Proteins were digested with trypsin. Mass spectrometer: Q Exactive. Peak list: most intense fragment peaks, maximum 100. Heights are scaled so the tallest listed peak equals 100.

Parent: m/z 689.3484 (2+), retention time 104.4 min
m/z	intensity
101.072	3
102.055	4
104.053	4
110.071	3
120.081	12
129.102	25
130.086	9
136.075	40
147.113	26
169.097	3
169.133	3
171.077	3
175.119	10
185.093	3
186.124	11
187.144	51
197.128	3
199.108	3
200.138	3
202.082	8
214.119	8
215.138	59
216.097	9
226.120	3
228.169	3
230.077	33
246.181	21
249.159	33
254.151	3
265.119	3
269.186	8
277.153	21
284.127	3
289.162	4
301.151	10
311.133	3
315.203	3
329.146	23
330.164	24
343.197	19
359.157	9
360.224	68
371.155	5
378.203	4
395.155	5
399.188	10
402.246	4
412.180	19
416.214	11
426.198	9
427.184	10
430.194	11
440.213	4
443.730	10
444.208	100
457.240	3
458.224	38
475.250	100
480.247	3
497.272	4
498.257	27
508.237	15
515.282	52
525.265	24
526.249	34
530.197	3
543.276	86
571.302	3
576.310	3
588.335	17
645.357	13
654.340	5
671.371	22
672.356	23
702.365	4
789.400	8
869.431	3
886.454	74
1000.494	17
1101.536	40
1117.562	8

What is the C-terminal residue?
Arginine, R.

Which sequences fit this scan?
- IYTNPSNWLNR | confident, 99%

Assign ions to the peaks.
136.075 -> imm(Y) | 175.119 -> y1 | 249.159 -> a2 | 277.153 -> b2 | 289.162 -> y2 | 378.203 -> b3 | 402.246 -> y3 | 443.730 -> y7²⁺ | 571.302 -> y4-NH3 | 702.365 -> y5 | 789.400 -> y6 | 869.431 -> y7-NH3 | 886.454 -> y7 | 1000.494 -> y8 | 1101.536 -> y9

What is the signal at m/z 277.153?
Peak at m/z 277.153, assigned b2: the first 2 residues (IY), charge 1+.

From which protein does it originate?
Cytoplasmic tRNA 2-thiolation protein 2 (NCS2, P53923), residues 373 to 383.